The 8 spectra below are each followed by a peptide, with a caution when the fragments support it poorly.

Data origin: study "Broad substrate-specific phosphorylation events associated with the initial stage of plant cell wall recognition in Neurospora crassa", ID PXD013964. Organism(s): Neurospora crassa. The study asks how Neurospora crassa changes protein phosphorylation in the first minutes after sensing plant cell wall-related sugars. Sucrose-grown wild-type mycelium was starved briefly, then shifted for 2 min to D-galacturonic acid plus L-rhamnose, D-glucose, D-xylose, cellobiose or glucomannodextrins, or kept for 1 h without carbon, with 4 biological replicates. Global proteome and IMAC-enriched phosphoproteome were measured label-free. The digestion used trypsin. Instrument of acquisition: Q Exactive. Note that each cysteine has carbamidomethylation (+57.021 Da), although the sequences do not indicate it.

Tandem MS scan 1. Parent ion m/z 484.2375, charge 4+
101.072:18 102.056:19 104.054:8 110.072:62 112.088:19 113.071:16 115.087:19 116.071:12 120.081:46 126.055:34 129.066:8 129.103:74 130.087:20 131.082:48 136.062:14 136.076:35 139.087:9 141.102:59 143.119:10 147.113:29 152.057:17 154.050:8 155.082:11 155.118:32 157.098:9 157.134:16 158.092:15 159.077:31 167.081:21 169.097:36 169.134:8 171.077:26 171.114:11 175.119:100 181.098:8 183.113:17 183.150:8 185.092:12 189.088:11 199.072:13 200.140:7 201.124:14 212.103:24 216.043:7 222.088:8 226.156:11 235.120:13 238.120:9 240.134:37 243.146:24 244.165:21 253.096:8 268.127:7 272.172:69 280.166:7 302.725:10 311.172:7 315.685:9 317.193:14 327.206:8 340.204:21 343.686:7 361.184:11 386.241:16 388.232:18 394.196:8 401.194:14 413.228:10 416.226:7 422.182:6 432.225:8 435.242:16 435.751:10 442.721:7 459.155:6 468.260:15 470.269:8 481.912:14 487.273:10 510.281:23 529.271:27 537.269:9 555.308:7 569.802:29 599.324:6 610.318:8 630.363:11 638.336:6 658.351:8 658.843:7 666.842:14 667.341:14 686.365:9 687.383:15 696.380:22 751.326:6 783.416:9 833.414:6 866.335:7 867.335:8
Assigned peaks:
ion	m/z
y1	175.119
y3	317.193
y4	388.232
y5^2+	243.146
y6	599.324
y7	696.380
y8	783.416
y11^2+	555.308
b2	159.077
y1-17	158.092
y5-17	468.260
y13-98^2+	658.351
b3-18	238.120
a2	131.082
internal PAA	240.134
internal PAAA	311.172
internal PTK	327.206
Imm-H	110.072
Imm-R-17	112.088
Peptide matches:
1. ASPAPPHS[Phospho]PTKSPNPAAAR - 90%
Mass error: +0.1 ppm; Taxon: Neurospora crassa; Precursor neutral mass: 1932.921 Da; Stretches of unproven order: A1-S2, P3-S8, P9-K11

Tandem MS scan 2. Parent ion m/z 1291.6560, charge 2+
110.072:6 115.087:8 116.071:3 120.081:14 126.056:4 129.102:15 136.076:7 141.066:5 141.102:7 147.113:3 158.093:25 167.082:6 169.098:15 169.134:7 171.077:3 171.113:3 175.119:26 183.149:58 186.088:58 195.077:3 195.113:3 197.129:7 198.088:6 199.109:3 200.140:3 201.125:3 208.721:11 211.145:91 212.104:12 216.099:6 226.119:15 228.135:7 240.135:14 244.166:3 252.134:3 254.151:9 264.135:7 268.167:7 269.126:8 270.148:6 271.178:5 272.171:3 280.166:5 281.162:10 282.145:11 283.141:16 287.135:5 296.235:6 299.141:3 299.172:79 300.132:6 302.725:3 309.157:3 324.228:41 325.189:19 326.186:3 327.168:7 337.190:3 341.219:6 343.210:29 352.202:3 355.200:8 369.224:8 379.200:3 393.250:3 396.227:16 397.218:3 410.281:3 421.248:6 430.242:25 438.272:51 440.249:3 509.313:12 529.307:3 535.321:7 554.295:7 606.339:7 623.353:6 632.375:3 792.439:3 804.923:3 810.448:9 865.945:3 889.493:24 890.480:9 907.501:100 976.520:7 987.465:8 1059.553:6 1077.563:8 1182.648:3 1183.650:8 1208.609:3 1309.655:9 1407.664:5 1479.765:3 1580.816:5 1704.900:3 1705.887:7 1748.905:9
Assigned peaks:
ion	m/z
y1	175.119
y3	343.210
y4	430.242
y5	529.307
y8	810.448
y9	907.501
b2	186.088
b3	299.172
b4	396.227
b5	509.313
y3-17	326.186
y8-18	792.439
y9-18	889.493
y9-17	890.480
y10-98	976.520
y11-98	1077.563
y12-98	1208.609
y13-98	1309.655
y15-98	1479.765
y16-98	1580.816
y18-98	1748.905
b3-18	281.162
b3-17	282.145
b4-17	379.200
a2	158.093
a3	271.178
internal PA-28	141.102
internal PA	169.098
internal GI	171.113
internal IP-28	183.149
internal PP	195.113
internal IN-28	200.140
internal IP	211.145
internal NP	212.104
internal IN	228.135
internal PAT-18	252.134
internal PAT	270.148
internal NPA	283.141
internal IPI	324.228
internal INP	325.189
internal PATG	327.168
internal IIN	341.219
internal VSPA	355.200
internal PIIN	438.272
internal PATGI	440.249
internal PIINP	535.321
Peptide matches:
1. NAIPIINPATGITMTS[Phospho]PPPSVSPAR - 95%
Mass error: -0.0 ppm; Taxon: Neurospora crassa; Precursor neutral mass: 2581.297 Da; Stretches of unproven order: N1-A2, I6-S16, P18-S20, P23-A24

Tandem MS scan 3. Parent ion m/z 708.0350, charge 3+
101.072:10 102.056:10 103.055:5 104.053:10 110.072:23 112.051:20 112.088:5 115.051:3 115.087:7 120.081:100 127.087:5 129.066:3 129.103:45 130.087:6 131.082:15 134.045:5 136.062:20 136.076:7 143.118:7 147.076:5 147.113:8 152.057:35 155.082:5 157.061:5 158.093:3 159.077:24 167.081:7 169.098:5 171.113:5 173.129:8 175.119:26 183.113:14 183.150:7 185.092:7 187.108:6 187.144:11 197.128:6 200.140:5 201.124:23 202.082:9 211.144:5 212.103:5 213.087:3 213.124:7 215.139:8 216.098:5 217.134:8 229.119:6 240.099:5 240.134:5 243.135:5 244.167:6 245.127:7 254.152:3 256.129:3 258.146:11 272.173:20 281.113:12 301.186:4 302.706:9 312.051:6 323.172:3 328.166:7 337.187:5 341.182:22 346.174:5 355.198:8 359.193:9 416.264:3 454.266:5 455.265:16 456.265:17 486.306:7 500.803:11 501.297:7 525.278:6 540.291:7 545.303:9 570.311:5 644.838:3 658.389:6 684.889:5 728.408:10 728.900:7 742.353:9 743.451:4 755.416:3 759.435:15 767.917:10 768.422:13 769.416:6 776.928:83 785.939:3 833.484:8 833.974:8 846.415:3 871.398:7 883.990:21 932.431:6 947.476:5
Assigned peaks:
ion	m/z
y1	175.119
y7	743.451
y9^2+	500.803
b2	159.077
b3	258.146
b4	359.193
y1-17	158.093
y2-17	245.127
y13-98^2+	684.889
y14-98^2+	728.408
y15-98^2+	776.928
y16-98^2+	833.484
y17-98^2+	883.990
b3-18	240.134
b4-18	341.182
b5-18	454.266
a2	131.082
internal PSA	256.129
Imm-R-17	112.088
Peptide matches:
1. SAVTLPSALS[Phospho]DRTPLSAISR - 40%
2. SAVTLPSALSDRT[Phospho]PLSAISR - 25%
3. SAVTLPS[Phospho]ALSDRTPLSAISR - 15%
4. SAVTLPSALSDRTPLS[Phospho]AISR - 5%
Taxon: Neurospora crassa; Precursor neutral mass: 2121.083 Da

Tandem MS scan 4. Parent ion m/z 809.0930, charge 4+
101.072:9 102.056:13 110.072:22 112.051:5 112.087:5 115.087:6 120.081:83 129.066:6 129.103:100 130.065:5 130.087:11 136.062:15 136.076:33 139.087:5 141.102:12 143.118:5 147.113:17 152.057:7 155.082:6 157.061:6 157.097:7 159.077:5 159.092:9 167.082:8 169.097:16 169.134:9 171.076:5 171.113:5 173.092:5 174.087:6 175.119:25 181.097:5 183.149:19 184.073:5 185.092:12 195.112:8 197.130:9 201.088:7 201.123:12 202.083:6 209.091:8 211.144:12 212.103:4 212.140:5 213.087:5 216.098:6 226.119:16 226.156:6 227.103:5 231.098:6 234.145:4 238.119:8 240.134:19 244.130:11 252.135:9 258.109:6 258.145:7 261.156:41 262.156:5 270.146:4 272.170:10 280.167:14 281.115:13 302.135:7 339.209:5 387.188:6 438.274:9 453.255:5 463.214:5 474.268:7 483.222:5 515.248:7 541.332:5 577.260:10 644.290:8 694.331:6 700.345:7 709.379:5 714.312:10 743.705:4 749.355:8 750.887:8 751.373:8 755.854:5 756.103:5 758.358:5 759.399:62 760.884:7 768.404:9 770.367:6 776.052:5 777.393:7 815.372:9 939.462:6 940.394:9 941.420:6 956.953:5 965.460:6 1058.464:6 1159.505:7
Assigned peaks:
ion	m/z
y1	147.113
y2	261.156
y4	463.214
y5	577.260
y6	714.312
y7	815.372
y9	1058.464
y10	1159.505
y13^2+	758.358
y17^2+	965.460
b2	258.145
b3	387.188
b5	515.248
b6	644.290
y1-18	129.103
y1-17	130.087
y2-17	244.130
y13-18^2+	749.355
y17-17^2+	956.953
b2-18	240.134
b3-18^2+	185.092
internal PAT-18	252.135
internal EGA	258.109
internal PAT	270.146
internal ATE	302.135
Imm-E	102.056
Imm-H	110.072
Peptide matches:
1. KEEGAEGS[Phospho]TS[Phospho]PATEALKDITNETHNSDNK - 45%
2. KEEGAEGST[Phospho]S[Phospho]PATEALKDITNETHNSDNK - 40%
3. KEEGAEGS[Phospho]T[Phospho]SPATEALKDITNETHNSDNK - 5%
4. KEEGAEGSTS[Phospho]PAT[Phospho]EALKDITNETHNSDNK - 5%
Taxon: Neurospora crassa; Precursor neutral mass: 3232.343 Da

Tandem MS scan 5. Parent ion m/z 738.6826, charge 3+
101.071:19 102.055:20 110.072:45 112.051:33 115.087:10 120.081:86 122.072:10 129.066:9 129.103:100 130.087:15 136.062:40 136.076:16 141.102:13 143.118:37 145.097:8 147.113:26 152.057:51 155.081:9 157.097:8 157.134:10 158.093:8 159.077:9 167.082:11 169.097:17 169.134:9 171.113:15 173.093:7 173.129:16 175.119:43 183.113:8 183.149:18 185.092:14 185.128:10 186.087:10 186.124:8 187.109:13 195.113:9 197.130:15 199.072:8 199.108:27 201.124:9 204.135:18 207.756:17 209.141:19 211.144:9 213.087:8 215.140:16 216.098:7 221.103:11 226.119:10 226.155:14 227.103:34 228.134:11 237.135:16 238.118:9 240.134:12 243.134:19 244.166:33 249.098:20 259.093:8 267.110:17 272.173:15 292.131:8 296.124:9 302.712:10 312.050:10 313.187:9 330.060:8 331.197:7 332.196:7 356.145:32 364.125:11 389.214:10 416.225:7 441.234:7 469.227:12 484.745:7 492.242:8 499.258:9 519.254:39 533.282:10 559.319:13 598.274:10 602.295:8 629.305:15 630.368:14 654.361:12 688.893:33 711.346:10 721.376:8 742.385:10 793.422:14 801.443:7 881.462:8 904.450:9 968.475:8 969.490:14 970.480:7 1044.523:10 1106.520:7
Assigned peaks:
ion	m/z
y1	175.119
y4	492.242
y5	629.305
y6	742.385
y8	968.475
y8^2+	484.745
b2	185.128
y1-17	158.093
y9-98^2+	519.254
a2	157.134
Imm-E	102.055
Imm-H	110.072
Peptide matches:
1. IAPEEIELPSS[Phospho]PELHETSR - 80%
2. IAPEEIELPS[Phospho]SPELHETSR - 10%
Taxon: Neurospora crassa; Precursor neutral mass: 2213.026 Da

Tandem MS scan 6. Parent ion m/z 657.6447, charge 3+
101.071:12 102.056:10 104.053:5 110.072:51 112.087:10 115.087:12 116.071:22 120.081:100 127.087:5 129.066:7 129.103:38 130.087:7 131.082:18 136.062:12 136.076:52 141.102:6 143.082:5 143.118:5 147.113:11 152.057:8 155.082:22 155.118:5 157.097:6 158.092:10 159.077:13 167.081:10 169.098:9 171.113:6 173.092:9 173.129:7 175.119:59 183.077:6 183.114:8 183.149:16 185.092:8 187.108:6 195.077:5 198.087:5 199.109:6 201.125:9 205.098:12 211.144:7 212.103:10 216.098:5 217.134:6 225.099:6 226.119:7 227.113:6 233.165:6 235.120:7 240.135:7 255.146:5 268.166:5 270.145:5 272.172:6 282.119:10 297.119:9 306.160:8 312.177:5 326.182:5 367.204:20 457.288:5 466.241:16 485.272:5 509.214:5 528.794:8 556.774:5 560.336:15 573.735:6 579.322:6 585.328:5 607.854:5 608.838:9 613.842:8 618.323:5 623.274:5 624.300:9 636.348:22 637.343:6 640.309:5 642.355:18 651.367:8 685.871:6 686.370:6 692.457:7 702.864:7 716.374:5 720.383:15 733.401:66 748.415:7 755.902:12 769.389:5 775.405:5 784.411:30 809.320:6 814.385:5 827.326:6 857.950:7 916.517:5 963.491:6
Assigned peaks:
ion	m/z
y1	175.119
y4	457.288
y9^2+	485.272
y10^2+	528.794
y11^2+	585.328
y12^2+	613.842
y13^2+	642.355
y14^2+	685.871
b2	159.077
y1-17	158.092
y15-98^2+	720.383
y16-98^2+	755.902
y17-98^2+	784.411
y18-98^2+	857.950
a2	131.082
internal SGA-18	198.087
internal SGA	216.098
internal GAP	226.119
Imm-M	104.053
Imm-R-17	112.087
Imm-F	120.081
y14^2+ M+1	686.370
Peptide matches:
1. SAFGAS[Phospho]SGGLSGAPMRPGKR - 95%
2. SAFGASS[Phospho]GGLSGAPMRPGKR - 5%
Mass error: -3.6 ppm; Taxon: Neurospora crassa; Precursor neutral mass: 1969.912 Da; Stretches of unproven order: S1-A2, F3-S6, G12-R16, P17-K19

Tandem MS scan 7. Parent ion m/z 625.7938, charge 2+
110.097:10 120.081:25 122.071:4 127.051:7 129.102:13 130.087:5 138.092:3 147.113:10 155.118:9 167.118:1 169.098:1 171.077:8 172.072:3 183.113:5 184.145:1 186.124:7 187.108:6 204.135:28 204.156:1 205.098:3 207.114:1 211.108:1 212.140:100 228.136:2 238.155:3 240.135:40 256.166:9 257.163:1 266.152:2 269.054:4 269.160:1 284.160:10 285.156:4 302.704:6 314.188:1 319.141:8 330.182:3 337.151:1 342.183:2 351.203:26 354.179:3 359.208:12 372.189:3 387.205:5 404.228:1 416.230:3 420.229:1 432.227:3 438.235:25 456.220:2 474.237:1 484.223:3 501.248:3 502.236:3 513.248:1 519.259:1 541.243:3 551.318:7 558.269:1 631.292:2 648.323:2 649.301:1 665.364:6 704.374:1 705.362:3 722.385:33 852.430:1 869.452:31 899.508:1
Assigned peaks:
ion	m/z
y1	147.113
y2	204.135
y3	351.203
y4	438.235
y5	551.318
y6	665.364
y7	722.385
y8	869.452
b2	269.054
y1-18	129.102
y1-17	130.087
y2-18	186.124
y2-17	187.108
y4-18	420.229
y7-18	704.374
y7-17	705.362
y8-17	852.430
b2-98	171.077
b3-98	284.160
internal GN	172.072
internal FG	205.098
internal NL	228.136
internal GNL	285.156
internal FGN	319.141
internal GNLS	372.189
internal LFGN	432.227
Imm-F	120.081
Peptide matches:
1. TS[Phospho]LFGNLSFGK - 90%
2. T[Phospho]SLFGNLSFGK - 10%
Mass error: -1.1 ppm; Taxon: Neurospora crassa; Precursor neutral mass: 1249.573 Da; Stretches of unproven order: T1-S2

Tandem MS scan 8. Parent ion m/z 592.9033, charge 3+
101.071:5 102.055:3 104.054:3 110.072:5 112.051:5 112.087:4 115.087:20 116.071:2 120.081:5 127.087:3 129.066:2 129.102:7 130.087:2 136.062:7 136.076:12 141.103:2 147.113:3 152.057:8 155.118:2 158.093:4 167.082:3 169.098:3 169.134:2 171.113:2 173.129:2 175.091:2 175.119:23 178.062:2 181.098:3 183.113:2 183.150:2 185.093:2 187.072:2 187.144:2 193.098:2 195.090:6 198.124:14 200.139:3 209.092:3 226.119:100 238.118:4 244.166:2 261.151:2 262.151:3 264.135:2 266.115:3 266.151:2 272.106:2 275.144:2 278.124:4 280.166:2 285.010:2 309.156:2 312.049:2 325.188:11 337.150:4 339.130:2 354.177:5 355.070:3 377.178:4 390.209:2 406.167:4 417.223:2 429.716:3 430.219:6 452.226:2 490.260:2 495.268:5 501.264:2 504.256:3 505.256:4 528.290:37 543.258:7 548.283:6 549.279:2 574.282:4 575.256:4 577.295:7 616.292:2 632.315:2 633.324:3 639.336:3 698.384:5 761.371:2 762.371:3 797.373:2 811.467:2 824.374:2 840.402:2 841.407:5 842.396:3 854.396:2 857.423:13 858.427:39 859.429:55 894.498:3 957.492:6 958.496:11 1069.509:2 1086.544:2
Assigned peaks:
ion	m/z
y1	175.119
y3	377.178
y4	490.260
y5	577.295
y7	797.373
y8	854.396
b2	195.090
y1-17	158.093
Imm-E	102.055
Imm-H	110.072
Imm-R-17	112.087
Imm-F	120.081
Imm-Y	136.076
Peptide matches:
1. GHGNFS[Phospho]GGEGGYSISDR - 85%
2. GHGNFSGGEGGY[Phospho]SISDR - 5%
Mass error: -1.1 ppm; Taxon: Neurospora crassa; Precursor neutral mass: 1775.688 Da; Stretches of unproven order: G1-H2, G3-E9, G11-Y12, S15-D16